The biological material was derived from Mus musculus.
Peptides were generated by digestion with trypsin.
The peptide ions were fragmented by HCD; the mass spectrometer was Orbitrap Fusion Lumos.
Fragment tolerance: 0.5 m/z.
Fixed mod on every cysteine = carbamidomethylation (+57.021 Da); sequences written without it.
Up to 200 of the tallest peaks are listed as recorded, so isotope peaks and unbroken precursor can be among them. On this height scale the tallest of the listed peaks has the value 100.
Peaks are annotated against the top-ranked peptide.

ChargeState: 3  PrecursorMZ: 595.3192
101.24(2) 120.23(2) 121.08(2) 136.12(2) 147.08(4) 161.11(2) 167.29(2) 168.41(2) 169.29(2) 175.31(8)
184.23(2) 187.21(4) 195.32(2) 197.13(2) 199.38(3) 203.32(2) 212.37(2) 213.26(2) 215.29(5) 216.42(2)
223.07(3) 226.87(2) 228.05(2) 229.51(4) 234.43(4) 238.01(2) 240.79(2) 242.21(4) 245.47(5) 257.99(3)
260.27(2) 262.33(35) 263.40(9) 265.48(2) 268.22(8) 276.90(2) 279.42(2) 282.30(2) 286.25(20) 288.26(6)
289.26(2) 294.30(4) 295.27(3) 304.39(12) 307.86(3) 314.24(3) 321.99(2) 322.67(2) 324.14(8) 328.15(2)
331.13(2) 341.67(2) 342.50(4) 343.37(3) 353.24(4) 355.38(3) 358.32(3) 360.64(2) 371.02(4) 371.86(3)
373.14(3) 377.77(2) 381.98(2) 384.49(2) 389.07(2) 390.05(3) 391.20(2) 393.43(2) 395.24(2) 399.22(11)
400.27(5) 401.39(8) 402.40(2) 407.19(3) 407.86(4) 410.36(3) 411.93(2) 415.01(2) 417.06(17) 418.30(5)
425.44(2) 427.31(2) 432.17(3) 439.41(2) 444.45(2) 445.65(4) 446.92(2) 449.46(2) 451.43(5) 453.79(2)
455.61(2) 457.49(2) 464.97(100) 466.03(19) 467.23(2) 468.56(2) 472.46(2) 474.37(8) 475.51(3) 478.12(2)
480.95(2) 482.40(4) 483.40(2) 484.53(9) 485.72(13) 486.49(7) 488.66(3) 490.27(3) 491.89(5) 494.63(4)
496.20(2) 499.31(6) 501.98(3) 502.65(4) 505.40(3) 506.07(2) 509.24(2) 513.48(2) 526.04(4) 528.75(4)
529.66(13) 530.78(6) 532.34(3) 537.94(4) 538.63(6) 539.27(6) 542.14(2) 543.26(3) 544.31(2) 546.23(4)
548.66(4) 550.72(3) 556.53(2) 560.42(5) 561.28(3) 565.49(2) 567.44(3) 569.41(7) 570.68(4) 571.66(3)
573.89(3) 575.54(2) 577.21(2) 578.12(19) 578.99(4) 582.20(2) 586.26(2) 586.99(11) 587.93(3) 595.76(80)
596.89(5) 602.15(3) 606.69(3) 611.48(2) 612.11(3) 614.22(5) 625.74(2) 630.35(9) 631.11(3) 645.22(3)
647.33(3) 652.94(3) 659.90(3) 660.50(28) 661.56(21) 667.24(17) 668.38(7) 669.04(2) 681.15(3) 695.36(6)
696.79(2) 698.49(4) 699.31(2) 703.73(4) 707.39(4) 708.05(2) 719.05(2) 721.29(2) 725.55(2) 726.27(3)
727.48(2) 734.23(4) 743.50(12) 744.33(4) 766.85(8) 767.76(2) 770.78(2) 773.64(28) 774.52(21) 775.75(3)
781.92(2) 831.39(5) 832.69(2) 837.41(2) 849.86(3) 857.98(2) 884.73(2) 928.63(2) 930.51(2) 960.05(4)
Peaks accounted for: 175.31 [y1], 262.33 [y2], 474.37 [y4], 464.97 [y8(2+)], 578.12 [y10(2+)], 630.35 [b6], 743.50 [b7], 475.51 [y4 M+1], 744.33 [b7 M+1]
Likeliest peptide: QLEAGMLIPPFIPDSR
Certainty: 0.99
Elemental formula: C81H130N20O23S
Monoisotopic mass: 1782.9338 Da
Precursor error: +1.1 ppm